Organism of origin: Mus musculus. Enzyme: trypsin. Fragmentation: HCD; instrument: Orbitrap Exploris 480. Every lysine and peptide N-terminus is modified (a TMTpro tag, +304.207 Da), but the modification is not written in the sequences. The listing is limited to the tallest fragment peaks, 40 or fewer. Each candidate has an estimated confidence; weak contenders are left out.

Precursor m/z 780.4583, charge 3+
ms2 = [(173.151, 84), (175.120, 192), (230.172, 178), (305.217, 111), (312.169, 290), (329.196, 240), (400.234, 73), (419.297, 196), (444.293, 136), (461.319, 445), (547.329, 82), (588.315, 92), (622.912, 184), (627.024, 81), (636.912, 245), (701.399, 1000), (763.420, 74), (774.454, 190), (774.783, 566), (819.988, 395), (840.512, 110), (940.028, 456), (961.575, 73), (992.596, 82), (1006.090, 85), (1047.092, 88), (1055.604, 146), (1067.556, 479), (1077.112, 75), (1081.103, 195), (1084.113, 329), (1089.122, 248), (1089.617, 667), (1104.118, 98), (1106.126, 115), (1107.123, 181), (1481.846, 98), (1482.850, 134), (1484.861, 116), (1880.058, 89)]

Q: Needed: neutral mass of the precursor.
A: 2338.353 Da, which is the difference m/z − 1.00728 multiplied by 3.

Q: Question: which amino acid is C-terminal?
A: Arginine, symbol R.

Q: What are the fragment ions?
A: 175.120 -> y1 | 305.217 -> tag ion | 312.169 -> y3-17 | 329.196 -> y3 | 400.234 -> y4 | 461.319 -> b1 | 588.315 -> y6 | 627.024 -> y16^3 | 636.912 -> b6^2 | 701.399 -> y7 | 774.454 -> precursor-18^3 | 774.783 -> precursor-17^3 | 819.988 -> b10^2 | 840.512 -> b5 | 940.028 -> y16^2 | 961.575 -> b13-18^2 | 1006.090 -> b14^2 | 1067.556 -> y11 | 1481.846 -> y12-18 | 1482.850 -> y12-18 M+1

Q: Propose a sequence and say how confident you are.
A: RPPGQKPGPDLTSAPGR
Probability correct: 99%